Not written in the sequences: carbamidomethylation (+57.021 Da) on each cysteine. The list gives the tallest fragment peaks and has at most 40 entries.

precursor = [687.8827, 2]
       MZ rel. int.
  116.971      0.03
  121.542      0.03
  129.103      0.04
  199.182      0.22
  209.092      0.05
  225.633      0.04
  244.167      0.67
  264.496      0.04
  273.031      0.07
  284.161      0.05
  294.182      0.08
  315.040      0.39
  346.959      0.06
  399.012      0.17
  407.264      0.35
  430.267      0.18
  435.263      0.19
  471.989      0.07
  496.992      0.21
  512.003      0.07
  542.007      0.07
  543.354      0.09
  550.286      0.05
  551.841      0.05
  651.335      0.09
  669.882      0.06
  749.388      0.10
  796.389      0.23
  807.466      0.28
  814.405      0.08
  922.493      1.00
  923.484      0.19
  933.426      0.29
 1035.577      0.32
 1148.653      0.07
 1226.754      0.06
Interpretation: EPLIN(deam)TYISVPK [99%]
Formula: C64H103N13O20
Theoretical neutral mass: 1373.7442 Da
Source protein: Trafficking protein particle complex subunit 5 (TRAPPC5, Q8IUR0)
Neutral mass: 1373.751 Da
Order not fixed by the main ion series: E1-P2, T6-Y7, S9-V10, P11-K12
Identified fragments: y2 at 244.167 | y4 at 430.267 | y5 at 543.354 | y7 at 807.466 | y8 at 922.493 | y9 at 1035.577 | y10 at 1148.653 | y1-H2O at 129.103 | b2-H2O at 209.092 | b4-H2O at 435.263 | b5-H2O at 550.286 | b6-H2O at 651.335 | b7-H2O at 814.405 | SVP internal at 284.161

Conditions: The sample originates from Homo sapiens. Digest: trypsin. Fragmentation was done with HCD.